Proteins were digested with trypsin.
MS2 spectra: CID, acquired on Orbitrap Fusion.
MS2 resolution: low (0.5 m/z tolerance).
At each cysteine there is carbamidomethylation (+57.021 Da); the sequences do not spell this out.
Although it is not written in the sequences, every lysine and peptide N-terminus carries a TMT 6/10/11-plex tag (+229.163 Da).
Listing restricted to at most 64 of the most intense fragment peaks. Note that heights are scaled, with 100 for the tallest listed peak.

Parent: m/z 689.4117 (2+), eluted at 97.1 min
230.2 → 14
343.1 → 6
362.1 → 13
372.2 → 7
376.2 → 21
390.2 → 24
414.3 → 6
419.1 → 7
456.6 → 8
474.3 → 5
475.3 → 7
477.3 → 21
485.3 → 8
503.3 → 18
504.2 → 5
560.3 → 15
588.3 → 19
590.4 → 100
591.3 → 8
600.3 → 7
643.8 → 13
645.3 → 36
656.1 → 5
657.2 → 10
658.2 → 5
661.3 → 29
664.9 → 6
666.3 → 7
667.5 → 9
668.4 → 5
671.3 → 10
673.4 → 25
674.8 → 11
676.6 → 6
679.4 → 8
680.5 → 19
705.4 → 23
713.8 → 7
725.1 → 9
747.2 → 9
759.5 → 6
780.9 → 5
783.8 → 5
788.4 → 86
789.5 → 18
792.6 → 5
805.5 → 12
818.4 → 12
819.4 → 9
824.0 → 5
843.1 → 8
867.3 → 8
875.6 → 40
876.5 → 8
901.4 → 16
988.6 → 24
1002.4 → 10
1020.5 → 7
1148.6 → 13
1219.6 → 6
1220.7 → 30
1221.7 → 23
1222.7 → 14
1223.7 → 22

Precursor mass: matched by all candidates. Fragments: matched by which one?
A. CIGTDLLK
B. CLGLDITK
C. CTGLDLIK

The peptide is CLGLDITK (B). Count of matched b and y ions: 9 for A, 14 for B and 5 for C.

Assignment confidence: firm, 99%
Ions assigned:
376.2,y1
477.3,y2
590.4,y3
705.4,y4
818.4,y5
875.6,y6
988.6,y7
390.2,b1
503.3,b2
560.3,b3
673.4,b4
788.4,b5
901.4,b6
1002.4,b7
485.3,b2-H2O
362.1,a1
475.3,a2
680.5,precursor-H2O++
504.2,b2 iso1
591.3,y3 iso1
789.5,b5 iso1
876.5,y6 iso1